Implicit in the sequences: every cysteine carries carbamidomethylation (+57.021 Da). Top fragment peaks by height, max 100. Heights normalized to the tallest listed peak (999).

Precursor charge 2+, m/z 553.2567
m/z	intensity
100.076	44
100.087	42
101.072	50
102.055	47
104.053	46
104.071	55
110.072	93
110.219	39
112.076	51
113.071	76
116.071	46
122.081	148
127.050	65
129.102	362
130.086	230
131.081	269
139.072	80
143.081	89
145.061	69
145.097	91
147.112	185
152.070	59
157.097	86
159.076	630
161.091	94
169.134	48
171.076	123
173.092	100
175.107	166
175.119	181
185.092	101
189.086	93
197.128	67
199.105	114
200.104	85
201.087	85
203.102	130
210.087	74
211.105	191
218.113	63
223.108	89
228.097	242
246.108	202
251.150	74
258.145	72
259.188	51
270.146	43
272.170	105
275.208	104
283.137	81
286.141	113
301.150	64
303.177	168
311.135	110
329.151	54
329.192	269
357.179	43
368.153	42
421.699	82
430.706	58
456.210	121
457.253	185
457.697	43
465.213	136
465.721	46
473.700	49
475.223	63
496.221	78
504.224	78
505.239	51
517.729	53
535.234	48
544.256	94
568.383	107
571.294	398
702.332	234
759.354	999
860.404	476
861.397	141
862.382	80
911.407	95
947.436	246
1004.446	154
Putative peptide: TGSTGMNQGPR
Assignment confidence: almost certain, 99%
Mods: none | Formula: C42H72N16O17S | Calculated monoisotopic mass: 1104.4982 Da | Mass error: +0.6 ppm | Bonds covered: 10 of 10 | Measured neutral mass: 1104.499 Da | Stretches of unproven order: none
Peak assignments: 175.119 = y1, 272.170 = y2, 329.192 = y3, 457.253 = y4, 571.294 = y5, 702.332 = y6, 759.354 = y7, 860.404 = y8, 430.706 = y8++, 947.436 = y9, 1004.446 = y10, 159.076 = b2, 246.108 = b3, 421.699 = y8-H2O++, 465.213 = y9-H2O++, 228.097 = b3-H2O, 131.081 = a2, 218.113 = a3, 544.256 = prec-H2O++, 127.050 = int. GS-H2O, 145.061 = int. GS, 161.091 = int. ST-CO, 171.076 = int. ST-H2O, 189.086 = int. ST, 283.137 = int. QGP, 101.072 = immonium Q, 104.053 = immonium M

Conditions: Taxonomy: Marchantia polymorpha. Recorded for this sample: run type: fraction series; material: thallus with rhizoids; pooled conditions: Tak-1, Tak-2, Mpfer-1, Mpmri-1; extract: strong cation exchange fractionation; fraction: SCX fraction 6. Proteins were subjected to digestion with trypsin. Run on Q Exactive Plus, fragmented with HCD.